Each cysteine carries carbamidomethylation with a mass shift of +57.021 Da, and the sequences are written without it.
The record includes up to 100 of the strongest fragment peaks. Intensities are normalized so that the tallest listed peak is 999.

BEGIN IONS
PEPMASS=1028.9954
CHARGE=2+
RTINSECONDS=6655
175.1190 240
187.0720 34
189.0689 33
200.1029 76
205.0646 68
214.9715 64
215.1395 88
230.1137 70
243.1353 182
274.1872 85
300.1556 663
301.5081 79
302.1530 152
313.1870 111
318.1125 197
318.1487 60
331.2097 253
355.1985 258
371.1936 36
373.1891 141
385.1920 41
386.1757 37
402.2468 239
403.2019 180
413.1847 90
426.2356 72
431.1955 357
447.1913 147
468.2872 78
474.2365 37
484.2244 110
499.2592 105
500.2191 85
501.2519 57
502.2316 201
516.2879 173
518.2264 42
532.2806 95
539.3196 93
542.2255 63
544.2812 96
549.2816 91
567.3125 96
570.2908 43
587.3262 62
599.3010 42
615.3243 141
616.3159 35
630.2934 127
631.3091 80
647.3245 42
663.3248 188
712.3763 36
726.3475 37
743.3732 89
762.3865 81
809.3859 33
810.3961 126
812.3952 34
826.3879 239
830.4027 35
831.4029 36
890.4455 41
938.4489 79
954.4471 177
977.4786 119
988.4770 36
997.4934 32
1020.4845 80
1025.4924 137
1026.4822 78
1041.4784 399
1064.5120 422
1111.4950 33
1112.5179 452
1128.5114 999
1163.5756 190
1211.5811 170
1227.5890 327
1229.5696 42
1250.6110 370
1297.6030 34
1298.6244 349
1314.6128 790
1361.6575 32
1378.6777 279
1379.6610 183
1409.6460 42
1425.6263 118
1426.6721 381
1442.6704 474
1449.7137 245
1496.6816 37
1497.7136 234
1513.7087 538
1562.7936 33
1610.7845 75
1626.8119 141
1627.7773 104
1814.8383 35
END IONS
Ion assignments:
y1 175.1190
int. EG 187.0720
int. GM 189.0689
int. AQ 200.1029
a2 215.1395
b2 243.1353
y2 274.1872
b3 300.1556
int. GML 302.1530
int. LAQ 313.1870
int. EGM 318.1125
y3 331.2097
int. GMLA 373.1891
y4 402.2468
a4 403.2019
b4-H2O 413.1847
b4 431.1955
a5 516.2879
b5 544.2812
y5 549.2816
y6 663.3248
b7-NH3 726.3475
b7 743.3732
y7-CH4SO 762.3865
b8-H2O 812.3952
y7 826.3879
b8 830.4027
b8 iso1 831.4029
y8-CH4SO 890.4455
y8 954.4471
y9-CH4SO 977.4786
parent-NH3(2+) 1020.4845
y9 1041.4784
y10-CH4SO 1064.5120
y10 1128.5114
y11-CH4SO 1163.5756
y11 1227.5890
y12-CH4SO 1250.6110
y12 1314.6128
y13-CH4SO 1378.6777
y13 1442.6704
y14-CH4SO 1449.7137
y14-NH3 1496.6816
y14 1513.7087
y15-CH4SO 1562.7936
y17 1814.8383
Proposed peptide: LEGMLAQSVSSQYNM[Oxidation]AGVR
Match confidence: 0.99
Mods: oxidation on M15
Molecular formula: C85H141N25O30S2
Calculated mass: 2055.9718 Da
Share of listed intensity explained: 64%
Backbone bonds with an ion: 17 of 18
Protein's organism: Gallus gallus
Precursor neutral mass: 2055.976 Da
Order taken from the database: L1-E2

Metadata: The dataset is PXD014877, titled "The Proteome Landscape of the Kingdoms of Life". The sample: organism: Gallus gallus; fraction: high-pH fraction 7. Peptides were generated by digestion with trypsin. Fragmentation by HCD; spectra measured on Q Exactive.